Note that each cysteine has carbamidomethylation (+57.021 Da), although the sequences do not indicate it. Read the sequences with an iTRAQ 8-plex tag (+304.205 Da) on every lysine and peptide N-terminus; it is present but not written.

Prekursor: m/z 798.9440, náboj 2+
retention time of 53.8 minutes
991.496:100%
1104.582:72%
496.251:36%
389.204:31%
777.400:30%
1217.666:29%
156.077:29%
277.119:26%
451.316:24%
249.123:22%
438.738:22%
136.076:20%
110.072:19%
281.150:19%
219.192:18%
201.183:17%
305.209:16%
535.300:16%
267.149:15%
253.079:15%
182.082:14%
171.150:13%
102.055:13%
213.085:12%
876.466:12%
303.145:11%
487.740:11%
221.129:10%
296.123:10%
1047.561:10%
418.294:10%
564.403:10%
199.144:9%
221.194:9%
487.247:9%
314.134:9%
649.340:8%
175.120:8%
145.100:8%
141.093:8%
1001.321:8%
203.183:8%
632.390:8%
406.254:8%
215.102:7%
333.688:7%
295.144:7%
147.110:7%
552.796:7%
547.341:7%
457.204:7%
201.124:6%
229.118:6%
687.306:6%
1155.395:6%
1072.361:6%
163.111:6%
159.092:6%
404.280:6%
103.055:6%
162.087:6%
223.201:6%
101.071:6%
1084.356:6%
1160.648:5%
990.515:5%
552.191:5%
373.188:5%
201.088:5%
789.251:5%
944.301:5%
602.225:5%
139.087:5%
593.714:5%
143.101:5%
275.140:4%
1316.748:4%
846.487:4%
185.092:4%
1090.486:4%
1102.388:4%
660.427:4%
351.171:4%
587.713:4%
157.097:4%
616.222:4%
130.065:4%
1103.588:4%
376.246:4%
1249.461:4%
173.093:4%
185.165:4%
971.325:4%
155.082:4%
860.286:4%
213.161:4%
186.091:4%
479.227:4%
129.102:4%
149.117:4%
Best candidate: TENQVDLLVVY
How sure: 99%
Molecular formula: C65[13C]7H117N16[15N]O23; Monoisotopic mass: 1595.8713 Da; Matched intensity: 34%; Bond coverage: 10 of 10; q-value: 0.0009; Protein match: Uncharacterized protein (C7M84_022289, A0A3R7MS62); Location: 407-417; Peptide ends: one end was not made by the enzyme
Assigned peaks: {"101.071": "immonium Q", "102.055": "immonium E", "136.076": "immonium Y", "182.082": "y1", "281.150": "y2", "305.209": "whole tag", "406.254": "b1", "457.204": "NQVD internal", "535.300": "b2", "649.340": "b3", "777.400": "b4", "876.466": "b5", "991.496": "b6", "1104.582": "b7", "1217.666": "b8", "1316.748": "b9"}

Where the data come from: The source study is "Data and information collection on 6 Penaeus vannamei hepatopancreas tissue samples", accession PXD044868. This sample is of Penaeus vannamei origin. Conditions of this sample: material: hepatopancreas; treatment: white spot syndrome virus infection; time: 12 h post infection. Proteins were subjected to digestion with trypsin. Spectrometer: Q Exactive HF.